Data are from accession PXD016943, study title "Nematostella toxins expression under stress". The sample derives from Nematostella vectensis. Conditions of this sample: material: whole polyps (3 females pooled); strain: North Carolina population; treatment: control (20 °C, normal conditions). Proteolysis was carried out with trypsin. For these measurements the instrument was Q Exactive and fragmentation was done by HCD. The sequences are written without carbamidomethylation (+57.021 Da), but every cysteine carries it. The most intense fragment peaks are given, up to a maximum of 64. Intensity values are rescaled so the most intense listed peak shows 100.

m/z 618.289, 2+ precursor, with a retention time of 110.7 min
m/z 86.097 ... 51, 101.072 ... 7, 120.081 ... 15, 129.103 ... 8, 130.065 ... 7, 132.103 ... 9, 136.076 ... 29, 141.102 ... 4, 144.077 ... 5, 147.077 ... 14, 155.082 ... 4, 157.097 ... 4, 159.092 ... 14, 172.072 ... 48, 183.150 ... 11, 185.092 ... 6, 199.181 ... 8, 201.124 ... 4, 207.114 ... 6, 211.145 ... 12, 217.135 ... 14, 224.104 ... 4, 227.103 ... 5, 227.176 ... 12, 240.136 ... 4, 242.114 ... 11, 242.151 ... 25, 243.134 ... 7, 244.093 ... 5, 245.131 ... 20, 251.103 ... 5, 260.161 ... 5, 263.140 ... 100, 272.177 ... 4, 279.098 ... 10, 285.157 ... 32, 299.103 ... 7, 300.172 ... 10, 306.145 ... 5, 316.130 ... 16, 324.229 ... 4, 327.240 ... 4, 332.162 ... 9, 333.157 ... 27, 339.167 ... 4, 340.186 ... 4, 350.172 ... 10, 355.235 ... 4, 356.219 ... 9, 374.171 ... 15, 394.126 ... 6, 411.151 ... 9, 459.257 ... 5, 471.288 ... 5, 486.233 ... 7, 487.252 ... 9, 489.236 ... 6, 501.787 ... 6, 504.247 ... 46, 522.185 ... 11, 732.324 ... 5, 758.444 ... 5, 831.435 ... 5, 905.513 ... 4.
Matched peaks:
263.140 y2 +PF
350.172 y3 +S
504.247 y5 +PG
279.098 b2 +YD
394.126 b3 +D
522.185 b4 +Q
732.324 b6 +PI
245.131 y2-18
332.162 y3-18
486.233 y5-18
251.103 a2
224.104 internal PGS-18
242.114 internal PGS
339.167 internal PGSP
86.097 Imm-L/I
101.072 Imm-Q
120.081 Imm-F
136.076 Imm-Y
First choice: YDDQPIPGSPF, 99%
Monoisotopic mass: 1234.5506 Da; Intensity explained: 44%; Cleavages seen: 6 of 10; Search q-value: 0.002; Taxon: Nematostella vectensis; Termini: one end was not made by the enzyme; Stretches of unproven order: Y1-D2, P5-I6, P7-G8, P10-F11